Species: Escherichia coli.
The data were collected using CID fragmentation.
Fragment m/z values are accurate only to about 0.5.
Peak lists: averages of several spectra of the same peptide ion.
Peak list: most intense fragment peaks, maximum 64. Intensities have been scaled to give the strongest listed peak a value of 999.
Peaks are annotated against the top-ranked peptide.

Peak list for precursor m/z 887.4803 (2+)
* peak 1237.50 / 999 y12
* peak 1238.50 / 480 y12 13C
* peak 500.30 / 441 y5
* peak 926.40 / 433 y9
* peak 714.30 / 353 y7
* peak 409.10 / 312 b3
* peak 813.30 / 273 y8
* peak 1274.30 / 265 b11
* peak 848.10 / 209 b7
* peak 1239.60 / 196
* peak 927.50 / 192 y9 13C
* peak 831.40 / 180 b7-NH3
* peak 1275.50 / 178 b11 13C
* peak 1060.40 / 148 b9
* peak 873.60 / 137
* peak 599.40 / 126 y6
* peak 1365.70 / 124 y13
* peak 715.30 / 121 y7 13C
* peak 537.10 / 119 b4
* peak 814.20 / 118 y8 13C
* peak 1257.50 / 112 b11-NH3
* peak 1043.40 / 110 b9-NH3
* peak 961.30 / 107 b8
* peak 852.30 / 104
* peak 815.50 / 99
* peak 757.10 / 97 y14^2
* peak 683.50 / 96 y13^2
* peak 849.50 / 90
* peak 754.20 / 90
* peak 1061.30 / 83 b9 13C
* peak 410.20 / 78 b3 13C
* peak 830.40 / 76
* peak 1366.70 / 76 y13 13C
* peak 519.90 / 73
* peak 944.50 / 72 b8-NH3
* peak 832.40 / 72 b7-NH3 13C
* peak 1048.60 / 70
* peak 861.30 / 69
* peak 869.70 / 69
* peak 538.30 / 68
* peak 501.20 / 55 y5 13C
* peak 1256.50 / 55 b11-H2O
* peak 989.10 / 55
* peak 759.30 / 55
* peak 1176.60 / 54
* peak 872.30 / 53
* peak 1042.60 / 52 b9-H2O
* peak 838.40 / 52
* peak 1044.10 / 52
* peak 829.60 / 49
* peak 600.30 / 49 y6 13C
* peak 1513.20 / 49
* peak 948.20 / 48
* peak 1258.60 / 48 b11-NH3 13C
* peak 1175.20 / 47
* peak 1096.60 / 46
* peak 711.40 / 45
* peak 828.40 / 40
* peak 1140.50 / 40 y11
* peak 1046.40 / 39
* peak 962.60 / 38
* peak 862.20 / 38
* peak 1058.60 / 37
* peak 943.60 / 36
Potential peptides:
#1 NFFQPTILVDVPANAK, probability 0.99
Calculated monoisotopic mass: 1772.9461 Da; Backbone bonds with an ion: 9 of 15; Protein's organism: Escherichia coli; Stretches of unproven order: N1-F2, T6-I7, P12-K16